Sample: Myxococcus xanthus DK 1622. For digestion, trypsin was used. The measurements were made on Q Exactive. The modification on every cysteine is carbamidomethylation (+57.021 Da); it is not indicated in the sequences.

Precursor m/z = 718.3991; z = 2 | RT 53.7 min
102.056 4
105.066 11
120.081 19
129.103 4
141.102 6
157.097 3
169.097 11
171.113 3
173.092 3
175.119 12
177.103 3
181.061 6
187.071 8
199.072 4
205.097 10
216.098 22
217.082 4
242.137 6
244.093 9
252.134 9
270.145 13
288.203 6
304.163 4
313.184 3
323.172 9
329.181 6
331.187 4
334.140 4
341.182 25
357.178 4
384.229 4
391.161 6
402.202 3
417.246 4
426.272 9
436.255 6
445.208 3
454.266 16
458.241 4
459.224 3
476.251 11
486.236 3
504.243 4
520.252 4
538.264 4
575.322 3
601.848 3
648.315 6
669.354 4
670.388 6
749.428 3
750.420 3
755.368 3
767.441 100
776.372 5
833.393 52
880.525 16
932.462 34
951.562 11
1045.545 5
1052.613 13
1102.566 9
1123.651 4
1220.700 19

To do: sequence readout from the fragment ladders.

The precursor at m/z 718.3991 with charge 2+ has a neutral mass of 1434.784 Da.

y ions: C-terminus first, starting mass water plus a proton (19.018):
y1 175.119: +156.101 = R
y2 288.203: +113.084 = L/I
y3 417.246: +129.043 = E
y(n) 670.388: +253.142 = a gap consistent with P + R
y(n) 767.441: +97.053 = P
y(n) 880.525: +113.084 = L/I
y(n) 951.562: +71.037 = A
y(n) 1052.613: +101.051 = T
y(n) 1123.651: +71.038 = A
y(n) 1220.700: +97.049 = P
Final y -> MH+: 215.09 = a gap consistent with N + T, or Q + S

Reading from the N-terminal end, the b series starts at a proton (1.007):
b2 216.098: +215.091 = a gap consistent with N + T, or Q + S
b(n) 669.354: +453.256 = an open gap

Combined: <215.091>PATALP<253.142>ELR. These steps give only the mass of each gap. L is written for L/I.

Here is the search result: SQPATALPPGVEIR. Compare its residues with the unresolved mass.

215.091 Da is SQ, whose residues add up to 215.091.
253.142 Da is PGV, whose residues add up to 253.143.
Peptide mass: 1434.783 Da (calculated).

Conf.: almost certain, 99%
Interpreted peaks: 175.119 is y1 | 288.203 is y2 | 417.246 is y3 | 670.388 is y6 | 767.441 is y7 | 384.229 is y7++ | 880.525 is y8 | 951.562 is y9 | 1052.613 is y10 | 1123.651 is y11 | 1220.700 is y12 | 216.098 is b2 | 669.354 is b7 | 749.428 is y7-H2O | 750.420 is y7-NH3 | 601.848 is y12-H2O++ | 199.072 is b2-NH3 | 538.264 is b6-H2O | 252.134 is internal-PPG | 270.145 is internal-PAT | 341.182 is internal-PATA | 454.266 is internal-PATAL | 102.056 is imm(E)
Further peaks fit a co-eluting peptide: FGEGLVGQCALER (2+, m/z 718.35): 205.097 is b2 | 304.163 is y2 | 334.140 is b3 | 391.161 is b4 | 504.243 is b5 | 648.315 is y5 | 776.372 is y6 | 833.393 is y7 | 932.462 is y8 | 1045.545 is y9 | 1102.566 is y10